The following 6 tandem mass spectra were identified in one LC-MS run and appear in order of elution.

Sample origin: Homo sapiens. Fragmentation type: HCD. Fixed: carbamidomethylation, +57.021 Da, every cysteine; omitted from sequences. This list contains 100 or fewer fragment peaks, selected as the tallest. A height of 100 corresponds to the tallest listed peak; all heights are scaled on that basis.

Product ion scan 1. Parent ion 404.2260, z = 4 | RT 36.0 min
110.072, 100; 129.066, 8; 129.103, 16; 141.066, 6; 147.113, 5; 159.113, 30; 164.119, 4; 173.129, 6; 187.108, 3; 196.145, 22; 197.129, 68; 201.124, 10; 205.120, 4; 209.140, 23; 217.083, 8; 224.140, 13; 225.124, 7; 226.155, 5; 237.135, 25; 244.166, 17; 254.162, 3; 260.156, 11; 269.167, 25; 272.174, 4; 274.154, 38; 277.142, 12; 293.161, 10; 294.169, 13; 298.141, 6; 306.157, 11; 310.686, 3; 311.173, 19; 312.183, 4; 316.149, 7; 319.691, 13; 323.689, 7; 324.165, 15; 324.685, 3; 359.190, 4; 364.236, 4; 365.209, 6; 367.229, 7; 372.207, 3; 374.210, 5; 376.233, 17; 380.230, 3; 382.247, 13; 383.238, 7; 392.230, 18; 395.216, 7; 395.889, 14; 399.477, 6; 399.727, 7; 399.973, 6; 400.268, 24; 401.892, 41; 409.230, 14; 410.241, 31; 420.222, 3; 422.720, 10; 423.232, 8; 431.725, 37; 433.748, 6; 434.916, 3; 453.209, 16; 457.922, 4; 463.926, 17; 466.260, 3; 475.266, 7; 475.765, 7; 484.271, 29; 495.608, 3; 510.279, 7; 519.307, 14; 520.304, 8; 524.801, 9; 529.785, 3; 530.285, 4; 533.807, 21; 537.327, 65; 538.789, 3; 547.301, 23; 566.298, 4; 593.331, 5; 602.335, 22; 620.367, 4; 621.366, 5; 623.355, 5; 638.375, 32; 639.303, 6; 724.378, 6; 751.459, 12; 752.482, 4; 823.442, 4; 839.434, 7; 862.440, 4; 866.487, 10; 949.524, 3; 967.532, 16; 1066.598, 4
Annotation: 147.113: y1 +K, 244.166: y2 +P, 400.268: y3 +R, 537.327: y4 +H, 269.167: y4 2+, 638.375: y5 +T, 319.691: y5 2+, 751.459: y6 +L, 376.233: y6 2+, 866.487: y7 +D, 433.748: y7 2+, 967.532: y8 +T, 484.271: y8 2+, 1066.598: y9 +V, 533.807: y9 2+, 602.335: y10 2+ +H, 401.892: y10 3+, 434.916: y11 3+ +V, 463.926: y12 3+ +S, 225.124: b2 +(pyro)-QL, 129.103: y1-H2O, 226.155: y2-H2O, 383.238: y3-NH3, 520.304: y4-NH3, 620.367: y5-H2O, 310.686: y5-H2O 2+, 367.229: y6-H2O 2+, 949.524: y8-H2O, 475.266: y8-H2O 2+, 524.801: y9-H2O 2+, 593.331: y10-H2O 2+, 197.129: a2, 399.727: parent-H2O 4+, 399.973: parent-NH3 4+, 159.113: SV-CO internal, 173.129: LS-CO internal, 187.108: SV internal, 201.124: LS internal, 209.140: VH-CO internal, 217.083: TD internal, 237.135: VH internal, 254.162: RP internal, 294.169: HR internal, 298.141: VTD-H2O internal, 306.157: SVH-H2O internal, 316.149: VTD internal, 324.165: SVH internal, 395.216: THR internal, 453.209: HVTD internal, 110.072: Imm-H, 475.765: y8-H2O 2+ isotope
What it could be:
1. (pyro)-QLSVHVTDLTHRPK 0.99
PTMs: cyclisation to pyroglutamate on the N-terminus; From protein: Myeloid cell surface antigen CD33 (CD33, P20138); Taxon: Homo sapiens

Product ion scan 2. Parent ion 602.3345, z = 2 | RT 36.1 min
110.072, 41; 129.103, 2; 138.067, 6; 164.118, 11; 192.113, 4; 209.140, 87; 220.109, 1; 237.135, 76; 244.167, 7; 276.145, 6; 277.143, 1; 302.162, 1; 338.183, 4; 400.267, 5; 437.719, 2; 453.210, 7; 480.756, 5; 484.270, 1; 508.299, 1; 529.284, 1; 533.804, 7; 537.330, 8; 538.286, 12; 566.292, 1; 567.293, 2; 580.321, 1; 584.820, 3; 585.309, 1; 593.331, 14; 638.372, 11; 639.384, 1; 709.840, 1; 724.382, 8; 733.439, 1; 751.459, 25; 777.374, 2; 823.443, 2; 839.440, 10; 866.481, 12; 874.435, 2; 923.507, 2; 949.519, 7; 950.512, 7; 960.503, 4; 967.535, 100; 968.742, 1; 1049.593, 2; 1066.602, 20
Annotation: 244.167: y2 +PK, 400.267: y3 +R, 537.330: y4 +H, 638.372: y5 +T, 751.459: y6 +L, 866.481: y7 +D, 967.535: y8 +T, 484.270: y8 2+, 1066.602: y9 +V, 533.804: y9 2+, 237.135: b2 +HV, 338.183: b3 +T, 453.210: b4 +D, 566.292: b5 +L, 960.503: b8 +THR, 480.756: b8 2+, 529.284: b9 2+ +P, 129.103: y1-H2O, 733.439: y6-H2O, 949.519: y8-H2O, 950.512: y8-NH3, 209.140: a2, 593.331: parent-H2O 2+, 508.299: LTHR internal, 110.072: Imm-H
What it could be:
1. HVTDLTHRPK 0.99
PTMs: none; From protein: Myeloid cell surface antigen CD33 (CD33, P20138); Taxon: Homo sapiens

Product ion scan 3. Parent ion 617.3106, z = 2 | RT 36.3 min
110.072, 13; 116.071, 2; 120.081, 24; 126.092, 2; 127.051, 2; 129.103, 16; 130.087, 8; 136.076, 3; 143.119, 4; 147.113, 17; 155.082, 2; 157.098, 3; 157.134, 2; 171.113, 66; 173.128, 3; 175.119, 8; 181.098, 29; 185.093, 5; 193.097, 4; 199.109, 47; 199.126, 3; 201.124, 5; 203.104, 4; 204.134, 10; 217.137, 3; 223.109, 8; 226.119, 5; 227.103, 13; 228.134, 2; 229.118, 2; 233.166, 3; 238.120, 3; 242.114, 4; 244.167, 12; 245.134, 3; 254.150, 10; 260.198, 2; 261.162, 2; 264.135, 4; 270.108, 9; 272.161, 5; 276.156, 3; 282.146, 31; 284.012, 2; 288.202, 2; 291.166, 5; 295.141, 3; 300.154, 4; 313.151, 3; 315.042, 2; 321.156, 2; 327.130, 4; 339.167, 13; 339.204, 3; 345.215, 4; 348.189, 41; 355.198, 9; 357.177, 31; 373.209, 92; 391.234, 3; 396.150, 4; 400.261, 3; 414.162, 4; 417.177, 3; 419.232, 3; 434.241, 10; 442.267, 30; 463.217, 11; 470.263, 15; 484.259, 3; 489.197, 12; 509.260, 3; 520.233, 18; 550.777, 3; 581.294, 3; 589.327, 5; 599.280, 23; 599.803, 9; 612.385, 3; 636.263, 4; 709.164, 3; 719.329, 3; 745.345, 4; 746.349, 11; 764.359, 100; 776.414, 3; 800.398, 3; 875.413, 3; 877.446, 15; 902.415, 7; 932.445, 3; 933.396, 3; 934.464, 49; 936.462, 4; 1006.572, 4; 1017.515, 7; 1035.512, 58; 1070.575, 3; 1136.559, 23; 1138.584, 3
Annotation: 147.113: y1 +K, 204.134: y2 +G, 291.166: y3 +S, 348.189: y4 +G, 463.217: y5 +D, 520.233: y6 +G, 764.359: y8 +FP, 877.446: y9 +I, 934.464: y10 +G, 1035.512: y11 +T, 1136.559: y12 +T, 199.109: b2 +PT, 300.154: b3 +T, 357.177: b4 +G, 470.263: b5 +I, 129.103: y1-H2O, 130.087: y1-NH3, 599.280: y7-H2O, 746.349: y8-H2O, 1017.515: y11-H2O, 509.260: y11-H2O 2+, 181.098: b2-H2O, 282.146: b3-H2O, 339.167: b4-H2O, 171.113: a2, 272.161: a3, 442.267: a5, 155.082: PG internal, 185.093: TT-H2O internal, 203.104: TT internal, 233.166: IF-CO internal, 261.162: IF internal, 270.108: PGD internal, 327.130: PGDG internal, 373.209: TTGI internal, 414.162: PGDGS internal, 417.177: FPGD internal, 419.232: TGIF internal, 120.081: Imm-F
What it could be:
1. PTTGIFPGDGSGK 0.99
PTMs: none; From protein: Myeloid cell surface antigen CD33 (CD33, P20138); Taxon: Homo sapiens

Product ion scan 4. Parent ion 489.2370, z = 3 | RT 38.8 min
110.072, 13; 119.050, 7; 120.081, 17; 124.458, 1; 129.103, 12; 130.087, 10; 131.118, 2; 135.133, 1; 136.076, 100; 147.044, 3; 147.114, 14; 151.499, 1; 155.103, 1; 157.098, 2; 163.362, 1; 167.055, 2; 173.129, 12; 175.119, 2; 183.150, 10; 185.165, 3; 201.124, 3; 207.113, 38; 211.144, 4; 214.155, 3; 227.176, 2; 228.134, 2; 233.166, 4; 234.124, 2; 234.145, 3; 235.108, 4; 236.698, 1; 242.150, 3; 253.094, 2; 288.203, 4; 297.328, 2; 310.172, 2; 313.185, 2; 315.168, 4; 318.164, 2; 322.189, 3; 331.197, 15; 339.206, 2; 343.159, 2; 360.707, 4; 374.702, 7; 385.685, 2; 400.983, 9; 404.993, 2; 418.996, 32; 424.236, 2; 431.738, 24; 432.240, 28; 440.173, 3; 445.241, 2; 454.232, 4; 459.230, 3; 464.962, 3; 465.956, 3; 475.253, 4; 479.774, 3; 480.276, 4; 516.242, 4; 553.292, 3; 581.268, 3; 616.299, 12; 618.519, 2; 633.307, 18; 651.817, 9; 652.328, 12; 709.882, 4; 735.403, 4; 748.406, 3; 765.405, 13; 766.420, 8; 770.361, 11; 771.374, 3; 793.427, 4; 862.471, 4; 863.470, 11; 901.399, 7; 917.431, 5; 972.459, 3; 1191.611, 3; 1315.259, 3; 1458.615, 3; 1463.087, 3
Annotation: 147.114: y1 +K, 234.145: y2 +S, 331.197: y3 +P, 445.241: y4 +N, 633.307: y6 +GM, 770.361: y7 +H, 385.685: y7 2+, 917.431: y8 +F, 516.242: y9 2+ +N, 616.299: y11 2+ +SL, 651.817: y12 2+ +A, 235.108: b2 +YA, 129.103: y1-H2O, 130.087: y1-NH3, 313.185: y3-H2O, 157.098: y3-H2O 2+, 207.113: a2, 173.129: SL-CO internal, 201.124: SL internal, 228.134: LN internal, 315.168: SLN internal, 440.173: HGMN internal, 110.072: Imm-H, 120.081: Imm-F, 136.076: Imm-Y
What it could be:
1. YASLNFHGMNPSK 0.99
PTMs: none; From protein: Myeloid cell surface antigen CD33 (CD33, P20138); Taxon: Homo sapiens

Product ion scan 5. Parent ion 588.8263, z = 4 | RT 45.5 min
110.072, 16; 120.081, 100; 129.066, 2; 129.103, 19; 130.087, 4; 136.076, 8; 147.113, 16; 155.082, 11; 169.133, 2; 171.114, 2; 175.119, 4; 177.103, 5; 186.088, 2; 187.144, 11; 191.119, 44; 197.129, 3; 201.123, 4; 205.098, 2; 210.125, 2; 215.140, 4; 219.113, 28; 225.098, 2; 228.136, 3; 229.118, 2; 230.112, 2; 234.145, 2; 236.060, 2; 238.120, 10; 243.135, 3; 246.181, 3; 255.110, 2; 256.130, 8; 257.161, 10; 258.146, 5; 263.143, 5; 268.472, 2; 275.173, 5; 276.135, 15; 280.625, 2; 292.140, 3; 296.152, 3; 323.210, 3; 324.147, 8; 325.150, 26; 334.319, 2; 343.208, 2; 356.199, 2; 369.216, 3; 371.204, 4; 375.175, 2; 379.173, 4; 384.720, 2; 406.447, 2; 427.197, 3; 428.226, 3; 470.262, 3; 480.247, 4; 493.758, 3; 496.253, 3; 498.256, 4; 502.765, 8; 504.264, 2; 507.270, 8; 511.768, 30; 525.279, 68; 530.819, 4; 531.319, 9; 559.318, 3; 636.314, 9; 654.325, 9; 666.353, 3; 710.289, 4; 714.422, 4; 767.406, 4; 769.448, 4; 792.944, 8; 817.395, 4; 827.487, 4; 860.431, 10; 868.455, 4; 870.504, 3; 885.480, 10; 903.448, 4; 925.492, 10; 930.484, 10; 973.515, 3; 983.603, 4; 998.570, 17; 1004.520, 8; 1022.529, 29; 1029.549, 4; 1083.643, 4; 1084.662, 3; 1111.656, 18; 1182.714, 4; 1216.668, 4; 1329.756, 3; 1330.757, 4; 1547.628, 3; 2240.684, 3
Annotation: 147.113: y1 +K, 234.145: y2 +S, 371.204: y3 +H, 428.226: y4 +G, 525.279: y5 +P, 263.143: y5 2+, 654.325: y6 +E, 767.406: y7 +L, 868.455: y8 +T, 1022.529: y10 +PG, 511.768: y10 2+, 714.422: b12 2+, 129.103: y1-H2O, 130.087: y1-NH3, 177.103: y3-H2O 2+, 507.270: y5-H2O, 636.314: y6-H2O, 1004.520: y10-H2O, 502.765: y10-H2O 2+, 973.515: b8-H2O, 238.120: PGT-H2O internal, 256.130: PGT internal, 292.140: PGH internal, 369.216: IPGT internal, 379.173: PGHS internal, 498.256: PGTLE internal, 110.072: Imm-H
What it could be:
1. (ac)-TDLTHRPKILIPGTLEPGHSK 0.90
PTMs: acetylation on the N-terminus; From protein: Myeloid cell surface antigen CD33 (CD33, P20138); Taxon: Homo sapiens

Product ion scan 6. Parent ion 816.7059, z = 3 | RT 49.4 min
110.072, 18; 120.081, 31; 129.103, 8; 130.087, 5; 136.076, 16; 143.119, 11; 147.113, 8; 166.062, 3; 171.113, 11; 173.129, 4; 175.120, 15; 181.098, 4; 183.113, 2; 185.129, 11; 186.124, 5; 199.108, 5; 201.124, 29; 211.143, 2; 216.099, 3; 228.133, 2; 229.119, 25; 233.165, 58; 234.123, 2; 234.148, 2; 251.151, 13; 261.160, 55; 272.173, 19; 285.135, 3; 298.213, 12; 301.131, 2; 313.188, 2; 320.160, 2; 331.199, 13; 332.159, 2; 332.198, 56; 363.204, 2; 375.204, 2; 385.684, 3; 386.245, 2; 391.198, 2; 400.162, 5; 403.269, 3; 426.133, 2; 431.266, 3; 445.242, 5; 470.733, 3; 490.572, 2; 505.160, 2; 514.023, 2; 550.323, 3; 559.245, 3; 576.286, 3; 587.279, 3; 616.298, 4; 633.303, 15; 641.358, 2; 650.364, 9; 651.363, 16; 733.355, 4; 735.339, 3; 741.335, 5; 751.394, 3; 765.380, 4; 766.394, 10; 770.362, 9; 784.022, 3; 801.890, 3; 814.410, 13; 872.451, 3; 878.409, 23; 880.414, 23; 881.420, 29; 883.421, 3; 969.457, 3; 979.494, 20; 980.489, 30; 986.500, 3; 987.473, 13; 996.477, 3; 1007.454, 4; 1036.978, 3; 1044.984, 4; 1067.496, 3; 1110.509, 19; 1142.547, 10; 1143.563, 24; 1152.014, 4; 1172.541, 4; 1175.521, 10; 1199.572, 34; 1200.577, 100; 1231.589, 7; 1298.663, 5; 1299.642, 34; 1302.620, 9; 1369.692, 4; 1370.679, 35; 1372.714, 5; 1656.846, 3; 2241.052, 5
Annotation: 147.113: y1 +K, 234.148: y2 +S, 331.199: y3 +P, 445.242: y4 +N, 576.286: y5 +M, 633.303: y6 +G, 770.362: y7 +H, 385.684: y7 2+, 1231.589: y11, 616.298: y11 2+, 1302.620: y12 +A, 733.355: y13 2+ +Y, 801.890: y14 2+ +H, 987.473: y17 2+ +EEL, 1044.984: y18 2+ +D, 1110.509: y19 2+ +M, 229.119: b2 +VE, 129.103: y1-H2O, 130.087: y1-NH3, 313.188: y3-H2O, 559.245: y5-NH3, 201.124: a2, 332.159: a3, 375.204: LNF internal, 505.160: EMDE internal, 110.072: Imm-H, 120.081: Imm-F, 136.076: Imm-Y
What it could be:
1. VEMDEELHYASLNFHGMNPSK 0.99
PTMs: none; From protein: Myeloid cell surface antigen CD33 (CD33, P20138); Taxon: Homo sapiens